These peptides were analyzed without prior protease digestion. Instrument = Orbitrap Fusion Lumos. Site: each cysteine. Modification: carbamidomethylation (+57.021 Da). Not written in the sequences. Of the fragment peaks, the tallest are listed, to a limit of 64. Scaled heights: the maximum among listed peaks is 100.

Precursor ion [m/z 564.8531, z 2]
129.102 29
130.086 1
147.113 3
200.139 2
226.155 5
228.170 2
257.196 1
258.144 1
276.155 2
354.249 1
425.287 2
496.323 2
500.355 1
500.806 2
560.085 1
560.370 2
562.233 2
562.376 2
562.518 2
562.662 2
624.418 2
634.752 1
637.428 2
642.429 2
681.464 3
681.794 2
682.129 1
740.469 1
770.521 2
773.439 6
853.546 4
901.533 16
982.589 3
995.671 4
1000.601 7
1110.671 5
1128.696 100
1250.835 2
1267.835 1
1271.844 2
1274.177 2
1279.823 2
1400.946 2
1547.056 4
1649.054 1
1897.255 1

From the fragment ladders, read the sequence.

The precursor ion at m/z 564.8531 carries charge 2+, so its neutral mass is 1127.692 Da.

y series, reading in from the C-terminus, initial value water plus a proton (19.018):
y1 147.113: +128.095 = K
y2 276.155: +129.042 = E
y(n) 773.439: +497.284 = a gap (residues unknown)
y(n) 901.533: +128.094 = K
y(n) 1000.601: +99.068 = V
What is left from the last y ion to MH+: 128.10 = K

b ions: N-terminus first, starting mass one proton (1.007):
b2 228.170: +227.163 = a mass that would fit K + V
b(n) 740.469: +512.299 = a gap (residues unknown)
b(n) 853.546: +113.077 = L/I
b(n) 982.589: +129.043 = E
The last b ion falls 128.10 short of MH+ minus water, which corresponds to K

The complement of y 773.439 lies 384.20 from b 740.469: a gap (residues unknown)

Partial sequence: KVK{384.20}LEK. Leu and Ile weigh the same, so both are written L.

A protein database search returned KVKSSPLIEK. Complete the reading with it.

SSPL accounts for the 384.20 gap (calc. 384.201).
Its calculated mass is 1127.691 Da, and the precursor gives 1127.692.

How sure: 0.99
Peak annotations:
ion	m/z
y1-H2O	129.10
y1-NH3	130.09
y1	147.11
b2	228.17
y2-H2O	258.14
y2	276.16
b4-H2O	425.29
y9++	500.81
b7	740.47
y7	773.44
b8	853.55
y8	901.53
b9	982.59
y9	1000.60
parent	1128.70